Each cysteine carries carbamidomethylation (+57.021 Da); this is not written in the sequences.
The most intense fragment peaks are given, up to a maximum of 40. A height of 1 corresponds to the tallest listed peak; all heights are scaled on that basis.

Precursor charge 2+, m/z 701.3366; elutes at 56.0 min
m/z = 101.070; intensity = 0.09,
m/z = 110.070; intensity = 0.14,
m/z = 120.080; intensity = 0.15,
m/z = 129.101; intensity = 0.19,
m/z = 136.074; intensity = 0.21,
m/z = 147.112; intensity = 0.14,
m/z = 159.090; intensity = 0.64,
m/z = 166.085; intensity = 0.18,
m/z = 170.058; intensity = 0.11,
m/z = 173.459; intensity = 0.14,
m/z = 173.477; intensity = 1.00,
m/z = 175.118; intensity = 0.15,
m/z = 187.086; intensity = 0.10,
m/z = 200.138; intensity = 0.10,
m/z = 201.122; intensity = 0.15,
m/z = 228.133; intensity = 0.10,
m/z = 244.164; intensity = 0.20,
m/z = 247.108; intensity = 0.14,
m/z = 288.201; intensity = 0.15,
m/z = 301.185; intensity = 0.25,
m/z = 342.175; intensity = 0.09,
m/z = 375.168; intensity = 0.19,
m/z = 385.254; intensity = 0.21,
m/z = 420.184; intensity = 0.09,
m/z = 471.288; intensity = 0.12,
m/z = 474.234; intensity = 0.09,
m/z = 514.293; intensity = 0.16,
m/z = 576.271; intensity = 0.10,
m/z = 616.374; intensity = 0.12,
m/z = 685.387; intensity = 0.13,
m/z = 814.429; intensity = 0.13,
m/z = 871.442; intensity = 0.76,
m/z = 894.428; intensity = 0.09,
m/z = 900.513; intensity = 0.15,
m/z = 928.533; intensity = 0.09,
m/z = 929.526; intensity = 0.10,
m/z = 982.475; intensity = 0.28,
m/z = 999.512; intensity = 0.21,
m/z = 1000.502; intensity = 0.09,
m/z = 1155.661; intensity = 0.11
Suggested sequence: ESWQGEDVGIGPK
Match confidence: 99%
Modifications: none; Elemental formula: C61H92N16O22; Monoisotopic mass: 1400.6572 Da; Precursor mass error: +1.0 ppm; Matched intensity: 45%; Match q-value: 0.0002; Neutral mass: 1400.659 Da; Residues whose order the peaks leave open: E1-W3, D7-V8, G9-I10
Fragment assignments: y9 (871.442), W immonium (159.090), y10-NH3 (982.475), y3 (301.185), y10 (999.512), y2 (244.164), y1-H2O (129.101), a3 (375.168), y1 (147.112), y7 (685.387), y8 (814.429), y5 (471.288), int GIG (228.133), Q immonium (101.070)

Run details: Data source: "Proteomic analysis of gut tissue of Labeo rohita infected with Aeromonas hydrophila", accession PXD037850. The analysed material came from Labeo rohita. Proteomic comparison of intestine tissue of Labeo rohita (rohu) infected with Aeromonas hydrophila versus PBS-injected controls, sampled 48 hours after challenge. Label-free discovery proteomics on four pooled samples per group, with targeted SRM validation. Sample details: material: intestine tissue; treatment: vehicle (PBS injection); time: 48 hours post infection. Digested with trypsin. Acquisition details: instrument Orbitrap Fusion, fragmentation HCD.